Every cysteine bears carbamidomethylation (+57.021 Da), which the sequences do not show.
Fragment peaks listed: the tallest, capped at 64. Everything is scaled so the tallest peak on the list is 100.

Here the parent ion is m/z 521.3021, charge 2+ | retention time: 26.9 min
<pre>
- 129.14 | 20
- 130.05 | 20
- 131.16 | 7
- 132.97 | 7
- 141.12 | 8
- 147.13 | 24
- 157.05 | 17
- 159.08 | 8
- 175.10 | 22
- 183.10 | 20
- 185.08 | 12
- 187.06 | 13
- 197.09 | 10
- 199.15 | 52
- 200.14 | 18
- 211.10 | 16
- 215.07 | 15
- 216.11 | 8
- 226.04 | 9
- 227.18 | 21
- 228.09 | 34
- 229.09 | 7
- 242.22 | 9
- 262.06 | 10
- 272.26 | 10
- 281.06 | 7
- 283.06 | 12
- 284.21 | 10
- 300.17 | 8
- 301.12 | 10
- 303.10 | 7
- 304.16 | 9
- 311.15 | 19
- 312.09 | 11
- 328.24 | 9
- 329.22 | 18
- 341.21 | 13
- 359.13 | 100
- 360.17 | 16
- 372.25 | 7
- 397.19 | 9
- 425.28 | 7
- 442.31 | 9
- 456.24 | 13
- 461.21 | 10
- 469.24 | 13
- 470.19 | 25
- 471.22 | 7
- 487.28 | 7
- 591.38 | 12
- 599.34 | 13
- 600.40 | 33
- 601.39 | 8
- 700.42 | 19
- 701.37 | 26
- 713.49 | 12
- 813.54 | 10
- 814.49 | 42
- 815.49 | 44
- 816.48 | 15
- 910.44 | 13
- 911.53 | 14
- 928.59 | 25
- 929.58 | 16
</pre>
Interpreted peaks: 129.14: y1-18, 147.13: y1, 211.10: b2-17, 228.09: b2, 262.06: y2, 301.12: a3, 311.15: b3-18, 329.22: b3, 341.21: y3-18, 359.13: y3, 360.17: y3 iso1, 425.28: b4-17, 442.31: b4, 469.24: y4-18, 487.28: y4, 600.40: y5, 601.39: y5 iso1, 713.49: y6, 814.49: y7, 911.53: y8-17, 928.59: y8, 929.58: y8 iso1
Peptide candidates:
#1 INTLLQPDK (confident)
Error: +2.9 ppm | Matched intensity: 44% | Bonds covered: 8 of 8 | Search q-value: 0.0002 | Precursor neutral mass: 1040.590 Da

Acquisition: The sample comes from Sus scrofa domesticus. Experimental condition: strain: Yorkshire; material: seminal plasma extracellular vesicles; extract: ultracentrifugation-isolated vesicles, urea lysis, FASP trypsin digest. Proteins were digested with trypsin. Fragment spectra were generated by HCD and measured on Orbitrap Fusion. Expect fragment mass errors of up to 0.5 m/z.